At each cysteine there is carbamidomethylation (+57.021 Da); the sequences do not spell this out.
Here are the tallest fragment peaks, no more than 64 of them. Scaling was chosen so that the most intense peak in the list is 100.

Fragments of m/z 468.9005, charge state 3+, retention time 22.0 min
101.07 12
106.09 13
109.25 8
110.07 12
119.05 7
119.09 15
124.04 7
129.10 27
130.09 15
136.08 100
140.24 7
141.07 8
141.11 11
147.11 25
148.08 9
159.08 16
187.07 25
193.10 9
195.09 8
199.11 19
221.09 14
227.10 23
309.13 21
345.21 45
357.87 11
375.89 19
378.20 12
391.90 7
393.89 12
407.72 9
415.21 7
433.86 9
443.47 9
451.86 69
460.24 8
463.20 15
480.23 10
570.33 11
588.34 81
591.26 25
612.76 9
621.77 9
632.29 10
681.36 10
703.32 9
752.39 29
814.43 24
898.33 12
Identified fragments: 147.11 is y1 | 378.20 is y4 | 588.34 is y6 | 814.43 is y8 | 407.72 is y8++ | 195.09 is b2 | 309.13 is b3 | 463.20 is b5 | 591.26 is b6 | 129.10 is y1-H2O | 130.09 is y1-NH3 | 570.33 is y6-H2O | 101.07 is imm. Q | 110.07 is imm. H
Best candidate: GHNPGQPEPLSGSK
Est. probability: 0.99
PTMs: none | Mass error: +0.2 ppm | Backbone bonds with an ion: 7 of 13 | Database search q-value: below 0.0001 | Species: Bacillus atrophaeus | Neutral mass: 1403.680 Da | Residues the ladder does not order: G1-H2, P4-G5, P7-E8, P9-L10, S11-S13

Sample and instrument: Material from Bacillus atrophaeus ATCC 9372 was analysed. Recorded for this sample: strain: ATCC 9372; material: spores; extract: SDS-PAGE single band, trypsin digest. The sample was digested using trypsin. The instrument used was Q Exactive HF.